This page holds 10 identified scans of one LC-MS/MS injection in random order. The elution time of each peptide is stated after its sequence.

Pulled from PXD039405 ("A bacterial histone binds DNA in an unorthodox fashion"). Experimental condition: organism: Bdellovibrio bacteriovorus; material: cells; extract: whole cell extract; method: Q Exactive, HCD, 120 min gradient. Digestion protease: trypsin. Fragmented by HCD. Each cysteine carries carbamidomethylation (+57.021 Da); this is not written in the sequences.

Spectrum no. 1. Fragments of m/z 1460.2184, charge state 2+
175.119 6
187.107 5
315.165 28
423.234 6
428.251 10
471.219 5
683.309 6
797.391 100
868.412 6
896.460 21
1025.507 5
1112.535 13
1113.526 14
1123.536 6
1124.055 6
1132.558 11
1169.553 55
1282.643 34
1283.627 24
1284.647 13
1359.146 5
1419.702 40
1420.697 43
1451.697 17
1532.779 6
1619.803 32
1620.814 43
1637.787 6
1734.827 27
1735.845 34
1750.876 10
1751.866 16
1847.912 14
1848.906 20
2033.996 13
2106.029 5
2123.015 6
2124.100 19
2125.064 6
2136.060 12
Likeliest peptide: SVQINDQTWIDSLHLGSEVPNYFTR, 99%
Peak labels: 175.119 (y1) | 187.107 (b2) | 315.165 (b3) | 423.234 (y3) | 428.251 (b4) | 471.219 (int. QIND) | 683.309 (y5-NH3) | 797.391 (y6) | 868.412 (b8-H2O) | 896.460 (y7) | 1025.507 (y8) | 1112.535 (y9) | 1123.536 (y19-NH3²⁺) | 1169.553 (y10) | 1282.643 (y11) | 1419.702 (y12) | 1420.697 (y12+i) | 1451.697 (precursor-NH3²⁺) | 1532.779 (y13) | 1619.803 (y14) | 1620.814 (y14+i) | 1637.787 (b14) | 1734.827 (y15) | 1735.845 (y15+i) | 1750.876 (b15) | 1751.866 (b15+i) | 1847.912 (y16) | 1848.906 (y16+i) | 2033.996 (y17) | 2106.029 (b19-NH3) | 2123.015 (b19)
Elution time: 130.6 minutes

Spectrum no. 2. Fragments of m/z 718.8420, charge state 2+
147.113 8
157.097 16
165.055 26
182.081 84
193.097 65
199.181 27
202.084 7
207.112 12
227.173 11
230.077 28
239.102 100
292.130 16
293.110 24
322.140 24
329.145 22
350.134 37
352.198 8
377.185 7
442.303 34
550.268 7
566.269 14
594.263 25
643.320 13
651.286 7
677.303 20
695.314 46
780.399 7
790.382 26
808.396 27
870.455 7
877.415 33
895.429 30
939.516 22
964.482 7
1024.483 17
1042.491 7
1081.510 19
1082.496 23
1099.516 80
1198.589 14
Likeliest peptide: NDVQHTLSFGVGY, 99%
Peak labels: 157.097 (int. GV) | 182.081 (y1) | 202.084 (a2) | 230.077 (b2) | 239.102 (y2) | 292.130 (int. SFG) | 329.145 (b3) | 352.198 (int. HTL) | 377.185 (y4-H2O) | 550.268 (b10²⁺) | 566.269 (a5) | 594.263 (b5) | 677.303 (b6-H2O) | 695.314 (b6) | 780.399 (a7) | 790.382 (b7-H2O) | 808.396 (b7) | 877.415 (b8-H2O) | 895.429 (b8) | 1024.483 (b9-H2O) | 1042.491 (b9) | 1081.510 (b10-H2O) | 1082.496 (b10-NH3) | 1099.516 (b10) | 1198.589 (b11)
Elution time: 112.4 minutes

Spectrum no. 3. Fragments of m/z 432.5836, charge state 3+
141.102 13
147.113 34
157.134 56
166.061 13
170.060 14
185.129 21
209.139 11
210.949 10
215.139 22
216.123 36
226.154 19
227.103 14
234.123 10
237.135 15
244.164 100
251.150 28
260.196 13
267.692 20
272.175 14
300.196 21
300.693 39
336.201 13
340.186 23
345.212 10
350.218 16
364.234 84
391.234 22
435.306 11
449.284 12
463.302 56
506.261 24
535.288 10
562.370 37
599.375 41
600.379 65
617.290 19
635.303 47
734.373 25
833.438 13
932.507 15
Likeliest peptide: IIHVVVEDFPK, 99%
Peak labels: 147.113 (y1) | 209.139 (int. HV-CO) | 226.154 (y2-H2O) | 237.135 (int. HV) | 244.164 (y2) | 251.150 (int. IH) | 336.201 (int. HVV) | 350.218 (int. IHV) | 364.234 (b3) | 391.234 (y3) | 435.306 (a4) | 449.284 (int. IHVV) | 463.302 (b4) | 506.261 (y4) | 535.288 (y9²⁺) | 562.370 (b5) | 617.290 (y5-H2O) | 635.303 (y5) | 734.373 (y6) | 833.438 (y7) | 932.507 (y8)
Elution time: 87.9 minutes

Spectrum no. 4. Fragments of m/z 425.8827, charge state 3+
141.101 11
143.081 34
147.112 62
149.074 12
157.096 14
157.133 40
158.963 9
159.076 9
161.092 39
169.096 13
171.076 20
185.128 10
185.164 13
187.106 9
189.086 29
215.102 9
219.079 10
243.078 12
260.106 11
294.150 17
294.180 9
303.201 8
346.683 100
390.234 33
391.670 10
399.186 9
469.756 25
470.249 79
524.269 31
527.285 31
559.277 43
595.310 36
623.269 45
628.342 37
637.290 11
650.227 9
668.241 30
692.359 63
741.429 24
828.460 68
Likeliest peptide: STMQSLTHSGVK, 99%
Peak labels: 147.112 (y1) | 157.096 (int. GV) | 161.092 (a2) | 171.076 (b2-H2O) | 187.106 (y4-NH3²⁺) | 189.086 (b2) | 260.106 (int. MQ) | 303.201 (y3) | 390.234 (y4) | 469.756 (y9-H2O²⁺) | 470.249 (y9-NH3²⁺) | 527.285 (y5) | 628.342 (y6) | 741.429 (y7) | 828.460 (y8)
Elution time: 46.4 minutes

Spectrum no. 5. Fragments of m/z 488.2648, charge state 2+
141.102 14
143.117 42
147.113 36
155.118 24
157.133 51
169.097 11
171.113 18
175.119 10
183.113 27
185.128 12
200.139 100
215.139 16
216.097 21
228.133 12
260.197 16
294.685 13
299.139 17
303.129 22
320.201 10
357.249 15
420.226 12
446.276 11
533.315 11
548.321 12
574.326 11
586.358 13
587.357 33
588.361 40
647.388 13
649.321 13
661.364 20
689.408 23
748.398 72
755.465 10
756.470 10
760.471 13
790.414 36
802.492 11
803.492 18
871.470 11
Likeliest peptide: NISSQWIK, 99%
Peak labels: 147.113 (y1) | 200.139 (a2) | 228.133 (b2) | 260.197 (y2) | 303.129 (int. SSQ) | 446.276 (y3) | 661.364 (y5) | 748.398 (y6)
Elution time: 75.5 minutes

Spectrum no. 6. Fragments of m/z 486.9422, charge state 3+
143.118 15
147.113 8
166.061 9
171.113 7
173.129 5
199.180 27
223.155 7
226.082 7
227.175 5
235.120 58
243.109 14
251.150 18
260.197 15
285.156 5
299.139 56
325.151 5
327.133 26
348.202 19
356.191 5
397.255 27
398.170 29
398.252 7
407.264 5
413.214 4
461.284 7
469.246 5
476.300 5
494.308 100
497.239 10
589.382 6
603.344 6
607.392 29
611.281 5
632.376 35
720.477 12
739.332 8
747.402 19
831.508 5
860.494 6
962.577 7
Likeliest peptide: YYAVNQIIPHLK, 99%
Peak labels: 143.118 (int. AV-CO) | 147.113 (y1) | 171.113 (int. AV) | 199.180 (int. II-CO) | 223.155 (int. HL-CO) | 227.175 (int. II) | 235.120 (int. PH) | 243.109 (int. NQ) | 251.150 (int. HL) | 260.197 (y2) | 285.156 (int. AVN) | 299.139 (a2) | 327.133 (b2) | 348.202 (int. IPH) | 356.191 (int. NQI) | 397.255 (y3) | 398.170 (b3) | 413.214 (int. AVNQ) | 461.284 (int. IIPH) | 469.246 (a4) | 476.300 (y4-H2O) | 494.308 (y4) | 497.239 (b4) | 607.392 (y5) | 611.281 (b5) | 720.477 (y6) | 831.508 (y7-NH3) | 962.577 (y8)
Elution time: 99.3 minutes

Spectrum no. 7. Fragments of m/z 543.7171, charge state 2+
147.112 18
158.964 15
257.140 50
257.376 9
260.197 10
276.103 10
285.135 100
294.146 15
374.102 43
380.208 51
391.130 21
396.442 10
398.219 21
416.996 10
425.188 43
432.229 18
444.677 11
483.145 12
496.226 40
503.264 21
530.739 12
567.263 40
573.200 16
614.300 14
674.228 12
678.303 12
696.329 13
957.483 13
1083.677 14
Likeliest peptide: EDM[Oxidation]QAAMM[Oxidation]K, 90%; or EDM[Oxidation]QAAM[Oxidation]MK, 10%
Peak labels for the first candidate: 147.112 (y1) | 294.146 (y2) | 374.102 (b3-H2O) | 391.130 (int. DM[Oxidation]Q) | 425.188 (y3) | 432.229 (y4-CH4SO) | 496.226 (y4) | 503.264 (y5-CH4SO) | 567.263 (y5) | 573.200 (b5-H2O) | 678.303 (y6-NH3)
Elution time: 33.6 minutes

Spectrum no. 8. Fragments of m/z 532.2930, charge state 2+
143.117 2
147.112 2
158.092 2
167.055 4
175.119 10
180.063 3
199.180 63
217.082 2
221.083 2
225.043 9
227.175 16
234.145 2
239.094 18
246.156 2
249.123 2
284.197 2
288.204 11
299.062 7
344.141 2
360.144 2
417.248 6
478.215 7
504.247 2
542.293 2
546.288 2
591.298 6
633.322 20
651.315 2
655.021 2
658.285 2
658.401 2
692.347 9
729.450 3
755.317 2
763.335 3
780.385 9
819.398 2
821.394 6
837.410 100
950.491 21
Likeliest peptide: ILGFSEELR, 99%
Peak labels: 158.092 (y1-NH3) | 175.119 (y1) | 199.180 (a2) | 217.082 (int. SE) | 227.175 (b2) | 284.197 (b3) | 288.204 (y2) | 417.248 (y3) | 546.288 (y4) | 633.322 (y5) | 780.385 (y6) | 819.398 (y7-H2O) | 837.410 (y7) | 950.491 (y8)
Elution time: 105.8 minutes

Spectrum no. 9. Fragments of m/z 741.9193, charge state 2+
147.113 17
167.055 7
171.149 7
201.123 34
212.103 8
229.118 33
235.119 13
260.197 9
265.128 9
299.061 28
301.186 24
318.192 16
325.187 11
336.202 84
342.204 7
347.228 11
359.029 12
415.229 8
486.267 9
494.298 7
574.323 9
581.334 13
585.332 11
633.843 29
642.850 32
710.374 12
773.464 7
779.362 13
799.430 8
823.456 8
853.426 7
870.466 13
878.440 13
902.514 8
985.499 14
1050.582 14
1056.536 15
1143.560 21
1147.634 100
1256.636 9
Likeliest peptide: VVHPNLLESFSLK, 99%
Peak labels: 147.113 (y1) | 171.149 (a2) | 201.123 (int. SL) | 212.103 (int. PN) | 235.119 (int. HP) | 260.197 (y2) | 318.192 (b3-H2O) | 325.187 (int. PNL) | 336.202 (b3) | 347.228 (y3) | 486.267 (b9-H2O²⁺) | 494.298 (y4) | 574.323 (y10²⁺) | 581.334 (y5) | 633.843 (y11-H2O²⁺) | 642.850 (y11²⁺) | 710.374 (y6) | 773.464 (b7) | 823.456 (y7) | 902.514 (b8) | 1050.582 (y9) | 1147.634 (y10)
Probable second peptide in the scan: DILSADADVVANPGK [z=2] - 229.118 (b2) | 301.186 (y3) | 342.204 (b3) | 415.229 (y4) | 585.332 (y6) | 799.430 (y8) | 870.466 (y9) | 985.499 (y10) | 1056.536 (y11) | 1143.560 (y12)
Elution time: 106.7 minutes

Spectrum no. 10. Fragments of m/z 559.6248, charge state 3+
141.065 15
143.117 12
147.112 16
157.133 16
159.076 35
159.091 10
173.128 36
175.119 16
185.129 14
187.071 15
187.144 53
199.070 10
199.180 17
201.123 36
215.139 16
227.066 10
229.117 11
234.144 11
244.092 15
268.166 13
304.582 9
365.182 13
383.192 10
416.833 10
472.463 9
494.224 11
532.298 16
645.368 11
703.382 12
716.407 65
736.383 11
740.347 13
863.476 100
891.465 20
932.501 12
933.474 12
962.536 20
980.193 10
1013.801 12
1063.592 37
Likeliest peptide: ADQDAITVFAENVRK, 99%
Peak labels: 147.112 (y1) | 159.076 (a2) | 187.071 (b2) | 532.298 (y9²⁺) | 645.368 (y5) | 716.407 (y6) | 863.476 (y7) | 962.536 (y8) | 1063.592 (y9)
Elution time: 97.5 minutes